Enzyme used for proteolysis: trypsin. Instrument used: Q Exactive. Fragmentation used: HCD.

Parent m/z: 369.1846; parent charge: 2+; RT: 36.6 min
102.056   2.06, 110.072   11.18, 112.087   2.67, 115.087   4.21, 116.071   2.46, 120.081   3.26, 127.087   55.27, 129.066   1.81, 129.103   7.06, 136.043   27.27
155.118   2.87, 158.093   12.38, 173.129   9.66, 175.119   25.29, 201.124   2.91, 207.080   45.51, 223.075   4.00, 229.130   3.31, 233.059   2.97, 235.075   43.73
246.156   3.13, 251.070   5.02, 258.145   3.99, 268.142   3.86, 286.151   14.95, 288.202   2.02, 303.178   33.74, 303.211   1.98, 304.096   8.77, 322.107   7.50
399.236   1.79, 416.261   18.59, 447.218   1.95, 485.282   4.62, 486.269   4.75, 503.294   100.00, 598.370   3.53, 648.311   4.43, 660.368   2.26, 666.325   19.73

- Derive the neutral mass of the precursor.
  Neutral mass: 736.355 Da; formula: (m/z − 1.00728) × 2.

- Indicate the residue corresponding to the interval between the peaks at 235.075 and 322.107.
  The residue matching the gap of 87.032 is serine (S), residue mass 87.032.

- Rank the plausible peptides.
  AM[+31.9898]SIGAR
Confidence: 90%
Other possibilities: nothing close

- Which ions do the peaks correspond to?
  {"imm(R-17)": 112.087, "internal GA": 129.066, "y1-17": 158.093, "internal SI-28": 173.129, "y1": 175.119, "internal SI": 201.124, "a2": 207.080, "internal M[+31.9898]S-28": 223.075, "y2-17": 229.130, "internal M[+31.9898]S-18": 233.059, "b2": 235.075, "y2": 246.156, "internal M[+31.9898]S": 251.070, "internal SIG": 258.145, "y3-17": 286.151, "y3": 303.178, "b3-18": 304.096, "b3": 322.107, "y4-17": 399.236, "y4": 416.261, "y5-18": 485.282, "y5-17": 486.269, "y5": 503.294, "y6-18": 648.311, "y6": 666.325}